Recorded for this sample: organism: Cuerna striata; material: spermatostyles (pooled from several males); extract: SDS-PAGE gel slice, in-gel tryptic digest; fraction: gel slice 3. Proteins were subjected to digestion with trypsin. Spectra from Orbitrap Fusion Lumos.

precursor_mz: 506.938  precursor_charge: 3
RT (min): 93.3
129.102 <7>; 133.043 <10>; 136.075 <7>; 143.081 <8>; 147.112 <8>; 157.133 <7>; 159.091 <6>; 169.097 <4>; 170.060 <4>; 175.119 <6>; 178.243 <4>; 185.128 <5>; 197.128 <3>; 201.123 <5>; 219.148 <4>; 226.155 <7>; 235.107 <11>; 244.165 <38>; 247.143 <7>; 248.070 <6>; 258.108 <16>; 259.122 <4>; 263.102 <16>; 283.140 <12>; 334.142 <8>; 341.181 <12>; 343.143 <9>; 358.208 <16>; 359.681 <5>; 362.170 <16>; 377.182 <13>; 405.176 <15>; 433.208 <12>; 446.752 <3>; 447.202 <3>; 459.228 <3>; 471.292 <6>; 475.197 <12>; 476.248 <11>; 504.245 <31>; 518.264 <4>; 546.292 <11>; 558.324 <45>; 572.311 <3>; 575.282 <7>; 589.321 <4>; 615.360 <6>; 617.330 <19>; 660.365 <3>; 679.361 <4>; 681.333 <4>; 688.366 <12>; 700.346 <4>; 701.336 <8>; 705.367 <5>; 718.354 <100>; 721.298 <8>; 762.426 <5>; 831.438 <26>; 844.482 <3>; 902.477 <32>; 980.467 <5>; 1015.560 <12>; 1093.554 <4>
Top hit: AADFVIAIC[Carbamidomethyl]SLNPK, 0.99
Monoisotopic mass: 1517.7912 Da | Protein match: Glyoxylate reductase/hydroxypyruvate reductase (g.21840, A0A1B6G5C5) | Residues: 71-84 | Neutral mass: 1517.792 Da
Fragment annotation: 129.10: y1-H2O, 133.04: immonium C(cam), 143.08: b2, 147.11: y1, 157.13: int. IA-CO, 185.13: int. IA, 201.12: int. SL, 219.15: int. FV-CO, 226.16: y2-H2O, 235.11: int. DF-CO, 244.17: y2, 247.14: int. FV, 248.07: int. C[Carbamidomethyl]S, 258.11: b3, 263.10: int. DF, 334.14: int. ADF, 341.18: y3-NH3, 358.21: y3, 359.68: y6++, 362.17: int. DFV, 377.18: a4, 405.18: b4, 433.21: int. ADFV, 471.29: y4, 475.20: int. C[Carbamidomethyl]SLN, 476.25: a5, 504.25: b5, 558.32: y5, 617.33: b6, 688.37: b7, 700.35: y6-H2O, 718.35: y6, 831.44: y7, 902.48: y8, 1015.56: y9